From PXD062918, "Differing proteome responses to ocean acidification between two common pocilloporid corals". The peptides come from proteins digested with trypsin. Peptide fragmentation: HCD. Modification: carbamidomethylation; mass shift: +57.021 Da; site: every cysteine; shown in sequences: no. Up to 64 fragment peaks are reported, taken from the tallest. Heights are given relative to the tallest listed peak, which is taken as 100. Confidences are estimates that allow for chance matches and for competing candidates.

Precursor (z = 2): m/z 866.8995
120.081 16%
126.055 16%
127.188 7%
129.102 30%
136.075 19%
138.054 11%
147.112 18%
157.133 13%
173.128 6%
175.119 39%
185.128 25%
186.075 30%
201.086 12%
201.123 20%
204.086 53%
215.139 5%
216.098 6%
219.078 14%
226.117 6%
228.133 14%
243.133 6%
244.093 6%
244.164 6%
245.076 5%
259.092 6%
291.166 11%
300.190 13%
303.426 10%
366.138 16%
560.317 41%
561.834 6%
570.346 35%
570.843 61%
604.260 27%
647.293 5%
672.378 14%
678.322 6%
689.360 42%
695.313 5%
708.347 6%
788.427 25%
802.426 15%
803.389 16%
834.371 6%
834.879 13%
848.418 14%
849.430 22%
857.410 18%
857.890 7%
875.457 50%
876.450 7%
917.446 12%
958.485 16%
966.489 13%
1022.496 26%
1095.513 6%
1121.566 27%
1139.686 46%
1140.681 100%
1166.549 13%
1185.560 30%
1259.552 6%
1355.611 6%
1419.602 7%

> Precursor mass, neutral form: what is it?
1731.784 Da, calculated as (m/z − 1.00728) × 2.

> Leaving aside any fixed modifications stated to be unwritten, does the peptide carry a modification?
Yes, the peptide bears oxidation on M5 and oxidation on M7.

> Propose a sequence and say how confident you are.
LAESM[Oxidation]YM[Oxidation]SVEGSQIR (secure, 99%)

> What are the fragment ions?
136.075 [immonium Y]; 157.133 [a2]; 175.119 [y1]; 185.128 [b2]; 560.317 [y5]; 689.360 [y6]; 788.427 [y7]; 857.890 [p-H2O^2]; 875.457 [y8]; 1022.496 [y9]; 1121.566 [y10-CH4SO]; 1185.560 [y10]